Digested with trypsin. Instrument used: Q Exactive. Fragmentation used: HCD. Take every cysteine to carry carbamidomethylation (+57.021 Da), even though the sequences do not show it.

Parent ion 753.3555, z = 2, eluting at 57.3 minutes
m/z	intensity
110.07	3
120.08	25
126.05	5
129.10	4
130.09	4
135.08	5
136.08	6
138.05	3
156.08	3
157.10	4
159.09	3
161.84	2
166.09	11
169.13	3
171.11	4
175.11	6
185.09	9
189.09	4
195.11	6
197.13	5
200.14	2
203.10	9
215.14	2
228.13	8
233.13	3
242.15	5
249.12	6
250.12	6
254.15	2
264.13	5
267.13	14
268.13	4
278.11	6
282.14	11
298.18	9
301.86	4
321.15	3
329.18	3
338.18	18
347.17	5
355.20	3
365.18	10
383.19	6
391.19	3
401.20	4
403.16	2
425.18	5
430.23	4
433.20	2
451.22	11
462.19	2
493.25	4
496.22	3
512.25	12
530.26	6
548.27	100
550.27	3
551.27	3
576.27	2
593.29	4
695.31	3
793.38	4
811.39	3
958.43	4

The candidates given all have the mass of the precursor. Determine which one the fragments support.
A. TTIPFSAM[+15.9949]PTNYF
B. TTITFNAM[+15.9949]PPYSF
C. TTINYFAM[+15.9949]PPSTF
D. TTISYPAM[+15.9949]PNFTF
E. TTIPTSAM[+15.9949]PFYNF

C, that is, TTINYFAM[+15.9949]PPSTF. Count the b and y ions that match: 2 for A, 2 for B, 10 for C, 3 for D and 2 for E.

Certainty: 0.99
Fragment annotation: [(120.08, "Imm-F"), (136.08, "Imm-Y"), (166.09, "y1"), (175.11, "a2"), (185.09, "b2-H2O"), (189.09, "int(ST)"), (195.11, "int(PP)"), (197.13, "int(TI-H2O)"), (200.14, "int(IN-CO)"), (203.10, "b2"), (215.14, "int(TI)"), (228.13, "int(IN)"), (249.12, "y2-H2O"), (250.12, "int(NY-CO)"), (264.13, "int(PPS-H2O)"), (267.13, "y2"), (278.11, "int(NY)"), (282.14, "int(PPS)"), (298.18, "b3-H2O"), (329.18, "int(TIN)"), (383.19, "int(PPST)"), (391.19, "int(INY)"), (425.18, "int(NYF)"), (430.23, "b4"), (433.20, "y4-H2O"), (451.22, "y4"), (496.22, "int(NYFA)"), (530.26, "y5-H2O"), (548.27, "y5"), (593.29, "b5"), (695.31, "y6"), (793.38, "b7-H2O"), (811.39, "b7"), (958.43, "b8")]